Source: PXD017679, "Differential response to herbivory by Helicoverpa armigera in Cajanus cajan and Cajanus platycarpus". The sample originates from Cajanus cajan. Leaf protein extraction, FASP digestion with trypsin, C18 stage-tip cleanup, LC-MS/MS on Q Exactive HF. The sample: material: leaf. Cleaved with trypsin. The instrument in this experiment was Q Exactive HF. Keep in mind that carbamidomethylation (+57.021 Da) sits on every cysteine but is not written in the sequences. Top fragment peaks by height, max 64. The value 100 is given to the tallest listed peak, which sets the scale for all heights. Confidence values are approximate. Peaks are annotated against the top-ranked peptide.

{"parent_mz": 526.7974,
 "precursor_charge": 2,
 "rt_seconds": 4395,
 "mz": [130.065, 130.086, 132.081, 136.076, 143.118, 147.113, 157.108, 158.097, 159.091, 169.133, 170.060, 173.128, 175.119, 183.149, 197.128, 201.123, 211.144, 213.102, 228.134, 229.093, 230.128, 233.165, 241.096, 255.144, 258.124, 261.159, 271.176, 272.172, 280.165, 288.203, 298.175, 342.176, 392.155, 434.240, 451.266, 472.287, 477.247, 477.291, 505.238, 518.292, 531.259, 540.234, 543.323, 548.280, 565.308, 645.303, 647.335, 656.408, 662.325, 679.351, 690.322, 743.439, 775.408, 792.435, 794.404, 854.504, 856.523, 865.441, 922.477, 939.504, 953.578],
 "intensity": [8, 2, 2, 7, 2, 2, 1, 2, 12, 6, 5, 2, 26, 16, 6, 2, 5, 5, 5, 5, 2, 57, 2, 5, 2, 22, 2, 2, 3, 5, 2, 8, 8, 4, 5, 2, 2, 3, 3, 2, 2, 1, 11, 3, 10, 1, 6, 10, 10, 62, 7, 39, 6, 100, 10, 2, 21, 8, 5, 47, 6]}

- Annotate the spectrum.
  136.076 immonium Y | 157.108 y1-18 | 175.119 y1 | 228.134 internal IN | 229.093 internal NN | 233.165 a2 | 261.159 b2 | 271.176 y2-17 | 288.203 y2 | 342.176 internal INN | 392.155 internal NNY | 434.240 y3-17 | 451.266 y3 | 505.238 internal INNY | 548.280 y4-17 | 565.308 y4 | 662.325 y5-17 | 679.351 y5 | 775.408 y6-17 | 792.435 y6 | 922.477 y7-17 | 939.504 y7

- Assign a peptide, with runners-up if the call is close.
  IFINNYLR
Probability correct: 0.99
Apparently also in the isolation window: VPLSLALSPR (2+), giving 197.128 b2 | 272.172 y2 | 472.287 y4 | 543.323 y5 | 656.408 y6 | 743.439 y7 | 856.523 y8 | 953.578 y9